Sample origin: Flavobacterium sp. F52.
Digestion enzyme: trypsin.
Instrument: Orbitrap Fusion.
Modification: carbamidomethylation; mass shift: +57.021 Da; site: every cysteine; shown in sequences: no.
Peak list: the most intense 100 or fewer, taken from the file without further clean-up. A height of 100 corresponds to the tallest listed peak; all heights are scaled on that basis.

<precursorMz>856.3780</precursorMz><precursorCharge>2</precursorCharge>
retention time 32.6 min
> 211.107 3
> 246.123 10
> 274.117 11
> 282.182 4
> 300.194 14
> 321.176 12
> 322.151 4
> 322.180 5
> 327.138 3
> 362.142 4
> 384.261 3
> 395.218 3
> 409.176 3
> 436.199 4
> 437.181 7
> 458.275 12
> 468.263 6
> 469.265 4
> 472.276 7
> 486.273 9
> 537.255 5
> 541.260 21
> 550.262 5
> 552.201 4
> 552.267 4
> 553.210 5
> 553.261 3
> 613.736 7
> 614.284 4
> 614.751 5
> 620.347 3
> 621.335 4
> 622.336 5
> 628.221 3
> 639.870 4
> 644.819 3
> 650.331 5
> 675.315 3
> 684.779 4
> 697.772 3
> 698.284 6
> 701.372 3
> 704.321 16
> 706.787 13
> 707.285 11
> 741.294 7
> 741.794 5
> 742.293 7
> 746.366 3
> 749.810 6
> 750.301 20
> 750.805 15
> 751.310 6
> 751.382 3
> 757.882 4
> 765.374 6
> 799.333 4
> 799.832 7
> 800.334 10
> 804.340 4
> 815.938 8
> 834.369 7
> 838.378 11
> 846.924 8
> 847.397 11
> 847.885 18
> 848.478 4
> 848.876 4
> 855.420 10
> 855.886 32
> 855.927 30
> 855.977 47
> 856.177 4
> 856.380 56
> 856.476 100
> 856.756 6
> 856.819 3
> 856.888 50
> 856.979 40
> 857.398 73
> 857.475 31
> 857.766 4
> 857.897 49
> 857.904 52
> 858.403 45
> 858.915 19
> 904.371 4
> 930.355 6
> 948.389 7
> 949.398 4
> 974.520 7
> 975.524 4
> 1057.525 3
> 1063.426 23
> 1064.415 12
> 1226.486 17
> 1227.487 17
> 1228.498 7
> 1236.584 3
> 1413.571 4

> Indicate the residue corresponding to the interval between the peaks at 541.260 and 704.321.
The two peaks differ by 163.061; this matches tyrosine (Y), residue mass 163.063.

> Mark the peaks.
321.18 [y3 +SSK], 541.26 [y5 +GY], 704.32 [y6 +Y], 948.39 [y8 +N[Deamidated]E], 1063.43 [y9 +D], 1226.49 [y10 +Y], 613.74 [y10^2], 706.79 [y11^2 +W], 750.30 [y12^2 +S], 799.83 [y13^2 +V], 300.19 [b3 +LVS], 486.27 [b4 +W], 697.77 [y11-H2O^2], 698.28 [y11-NH3^2], 741.29 [y12-H2O^2], 282.18 [b3-H2O], 468.26 [b4-H2O], 458.28 [a4], 856.38 [prec^2], 437.18 [internal-SWY], 322.18 [y3 13C], 469.27 [b4-H2O 13C], 707.29 [y11^2 13C], 741.79 [y12-H2O^2 13C], 742.29 [y12-H2O^2 13C2], 750.81 [y12^2 13C], 751.31 [y12^2 13C2], 800.33 [y13^2 13C], 949.40 [y8 13C], 1227.49 [y10 13C], 1228.50 [y10 13C2]

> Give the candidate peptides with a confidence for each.
- LVSWYDN[Deamidated]EYGYSSK (0.99)

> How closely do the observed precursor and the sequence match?
m/z (calc) = 856.3779; error = +0.1 ppm.

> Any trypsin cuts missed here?
No, none.

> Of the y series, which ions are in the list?
y3, y5, y6, y8, y9, y10, y11, y12 and y13.